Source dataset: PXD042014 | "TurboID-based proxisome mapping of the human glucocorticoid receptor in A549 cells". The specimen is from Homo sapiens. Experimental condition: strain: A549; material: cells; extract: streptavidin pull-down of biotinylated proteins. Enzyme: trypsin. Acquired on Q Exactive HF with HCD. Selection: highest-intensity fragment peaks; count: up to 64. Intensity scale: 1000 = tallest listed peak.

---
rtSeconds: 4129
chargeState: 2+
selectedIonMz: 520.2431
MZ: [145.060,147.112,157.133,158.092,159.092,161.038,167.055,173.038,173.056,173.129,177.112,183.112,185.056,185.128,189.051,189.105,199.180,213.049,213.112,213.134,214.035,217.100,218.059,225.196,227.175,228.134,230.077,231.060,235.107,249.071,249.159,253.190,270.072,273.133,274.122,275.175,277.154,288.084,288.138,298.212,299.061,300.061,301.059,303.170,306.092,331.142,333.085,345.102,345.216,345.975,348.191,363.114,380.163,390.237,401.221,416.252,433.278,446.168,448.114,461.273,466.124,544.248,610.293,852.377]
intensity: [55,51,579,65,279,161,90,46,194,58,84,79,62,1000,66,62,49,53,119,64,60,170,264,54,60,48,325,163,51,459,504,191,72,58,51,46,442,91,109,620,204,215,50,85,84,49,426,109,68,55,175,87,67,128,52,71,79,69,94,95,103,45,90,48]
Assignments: y2 +DD at 249.07 | y3 +G at 306.09 | y4 +G at 363.11 | y5 +C at 466.12 | b2 +AL at 185.13 | b3 +L at 298.21 | b4 +Y at 461.27 | y2-H2O at 231.06 | y3-H2O at 288.08 | y4-H2O at 345.10 | y5-H2O at 448.11 | a2 at 157.13 | a4 at 433.28 | CGG internal at 218.06 | GGD internal at 230.08 | LCG internal at 274.12 | LCGG internal at 331.14 | CGGD internal at 333.09 | YLC internal at 380.16 | LLY internal at 390.24
Call: ALLYLCGGDD
Estimated confidence: 99%
Modifications: none
Formula: C45H70N10O16S
Precursor mass error: +2.4 ppm
Backbone bonds with an ion: 7 of 9
Measured neutral mass: 1038.472 Da
Stretches of unproven order: A1-L2